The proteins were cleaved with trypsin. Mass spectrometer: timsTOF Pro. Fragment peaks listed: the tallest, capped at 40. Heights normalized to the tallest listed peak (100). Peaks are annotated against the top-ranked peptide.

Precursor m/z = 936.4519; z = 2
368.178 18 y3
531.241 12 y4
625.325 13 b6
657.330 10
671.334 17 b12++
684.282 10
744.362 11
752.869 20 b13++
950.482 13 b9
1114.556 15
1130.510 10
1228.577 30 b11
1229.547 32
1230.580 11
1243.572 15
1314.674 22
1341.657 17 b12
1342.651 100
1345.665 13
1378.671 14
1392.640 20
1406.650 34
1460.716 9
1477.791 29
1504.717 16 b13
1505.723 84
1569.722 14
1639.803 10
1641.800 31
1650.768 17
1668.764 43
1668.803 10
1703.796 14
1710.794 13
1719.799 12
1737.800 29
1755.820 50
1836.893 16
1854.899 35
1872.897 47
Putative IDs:
- VSTVTHPVEYDLYYSV - highly likely, 90%
Modified residues: none
Explained intensity: 17%
Cleavages seen: 5 of 15
Precursor neutral mass: 1870.889 Da